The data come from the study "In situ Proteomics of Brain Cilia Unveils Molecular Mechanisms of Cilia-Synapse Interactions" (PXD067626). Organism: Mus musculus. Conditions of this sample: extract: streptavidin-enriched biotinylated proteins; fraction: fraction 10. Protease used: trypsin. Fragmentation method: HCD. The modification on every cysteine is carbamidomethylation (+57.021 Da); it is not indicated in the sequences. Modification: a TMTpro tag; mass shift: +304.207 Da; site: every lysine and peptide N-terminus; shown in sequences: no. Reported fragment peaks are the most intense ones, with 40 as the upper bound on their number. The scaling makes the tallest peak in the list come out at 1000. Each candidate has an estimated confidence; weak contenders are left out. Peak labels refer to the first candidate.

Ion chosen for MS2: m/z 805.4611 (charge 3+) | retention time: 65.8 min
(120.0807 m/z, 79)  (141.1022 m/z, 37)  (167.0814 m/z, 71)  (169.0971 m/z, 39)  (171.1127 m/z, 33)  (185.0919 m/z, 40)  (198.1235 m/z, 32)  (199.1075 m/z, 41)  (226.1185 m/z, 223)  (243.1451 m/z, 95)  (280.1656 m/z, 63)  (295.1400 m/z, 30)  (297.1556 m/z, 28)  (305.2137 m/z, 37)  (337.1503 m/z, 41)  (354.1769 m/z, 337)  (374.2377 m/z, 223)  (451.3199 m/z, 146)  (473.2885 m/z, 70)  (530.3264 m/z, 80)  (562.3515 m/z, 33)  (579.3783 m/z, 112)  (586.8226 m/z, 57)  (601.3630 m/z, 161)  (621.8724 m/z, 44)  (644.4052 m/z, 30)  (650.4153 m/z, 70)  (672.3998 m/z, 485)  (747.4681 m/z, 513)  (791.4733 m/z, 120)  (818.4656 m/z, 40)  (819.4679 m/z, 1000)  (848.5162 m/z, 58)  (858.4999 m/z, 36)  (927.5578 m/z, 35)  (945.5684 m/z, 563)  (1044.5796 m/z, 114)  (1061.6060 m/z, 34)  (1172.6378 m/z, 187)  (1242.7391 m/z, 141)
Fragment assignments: 120.0807 = immonium F | 141.1022 = int(PA-CO) | 167.0814 = int(PS-H2O) | 169.0971 = int(PA) | 171.1127 = int(PT-CO) | 185.0919 = int(PS) | 198.1235 = int(PQ-CO) | 199.1075 = int(PT) | 226.1185 = int(PQ) | 297.1556 = int(PAQ) | 305.2137 = tag ion | 354.1769 = int(PQQ) | 374.2377 = y4++ | 451.3199 = y1 | 473.2885 = y6++ | 530.3264 = b2 | 562.3515 = y2-NH3 | 579.3783 = y2 | 601.3630 = b3 | 621.8724 = y9++ | 644.4052 = a4 | 650.4153 = y3 | 672.3998 = b4 | 747.4681 = y4 | 791.4733 = a5 | 819.4679 = b5 | 848.5162 = y5 | 927.5578 = y6-H2O | 945.5684 = y6 | 1044.5796 = b7 | 1172.6378 = b8 | 1242.7391 = y9
First choice: PQAAFPQQPSLPTPAQK (confidence 0.99)
Mods: only the fixed ones; Theoretical neutral mass: 2413.3615 Da; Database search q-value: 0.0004; Protein's organism: Mus musculus